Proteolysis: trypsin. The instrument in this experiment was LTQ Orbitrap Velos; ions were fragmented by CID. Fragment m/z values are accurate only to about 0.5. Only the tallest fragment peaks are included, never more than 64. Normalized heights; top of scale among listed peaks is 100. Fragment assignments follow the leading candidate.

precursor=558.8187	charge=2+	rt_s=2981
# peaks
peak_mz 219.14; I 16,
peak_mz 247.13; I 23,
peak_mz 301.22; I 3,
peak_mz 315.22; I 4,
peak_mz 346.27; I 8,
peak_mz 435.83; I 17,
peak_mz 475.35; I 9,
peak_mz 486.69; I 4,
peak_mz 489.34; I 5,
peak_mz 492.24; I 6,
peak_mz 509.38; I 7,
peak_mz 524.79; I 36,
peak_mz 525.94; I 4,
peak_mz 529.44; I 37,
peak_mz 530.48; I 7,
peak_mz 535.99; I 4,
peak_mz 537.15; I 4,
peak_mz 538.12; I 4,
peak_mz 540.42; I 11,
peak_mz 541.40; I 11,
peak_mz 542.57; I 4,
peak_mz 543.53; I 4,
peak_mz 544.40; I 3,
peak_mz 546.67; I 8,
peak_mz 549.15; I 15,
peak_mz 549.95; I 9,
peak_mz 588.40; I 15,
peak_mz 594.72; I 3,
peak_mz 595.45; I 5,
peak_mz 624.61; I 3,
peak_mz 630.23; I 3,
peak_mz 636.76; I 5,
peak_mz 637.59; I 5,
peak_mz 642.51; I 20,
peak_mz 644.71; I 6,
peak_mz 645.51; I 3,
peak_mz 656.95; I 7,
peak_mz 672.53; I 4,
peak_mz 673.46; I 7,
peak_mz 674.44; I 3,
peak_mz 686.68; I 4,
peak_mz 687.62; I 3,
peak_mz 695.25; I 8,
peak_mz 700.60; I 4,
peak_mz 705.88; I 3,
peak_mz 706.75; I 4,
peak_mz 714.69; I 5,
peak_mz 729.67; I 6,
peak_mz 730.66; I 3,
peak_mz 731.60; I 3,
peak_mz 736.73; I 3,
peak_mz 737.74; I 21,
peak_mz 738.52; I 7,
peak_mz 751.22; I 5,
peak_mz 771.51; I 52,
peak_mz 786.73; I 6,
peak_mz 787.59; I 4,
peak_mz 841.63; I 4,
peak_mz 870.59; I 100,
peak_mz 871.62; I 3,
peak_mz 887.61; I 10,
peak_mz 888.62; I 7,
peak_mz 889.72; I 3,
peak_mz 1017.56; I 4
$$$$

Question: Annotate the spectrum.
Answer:
529.44 y(5)+
642.51 y(6)+ +L
771.51 y(7)+ +E
870.59 y(8)+ +V
435.83 y(8)++
1017.56 y(9)+ +F
509.38 y(9)++
247.13 b(2)+ +VF
346.27 b(3)+ +V
475.35 b(4)+ +E
588.40 b(5)+ +L
841.63 b(8)+ +PGV
219.14 a(2)+
530.48 y(5)+ iso1
871.62 y(8)+ iso1

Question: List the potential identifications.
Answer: VFVELPGVEK
Certainty: 99%

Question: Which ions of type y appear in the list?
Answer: y5, y6, y7, y8 and y9.

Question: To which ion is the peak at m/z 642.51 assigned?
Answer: That peak, m/z 642.51, is y(6)+: the last 6 residues (LPGVEK), charge 1+.

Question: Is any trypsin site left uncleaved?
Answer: Zero missed sites.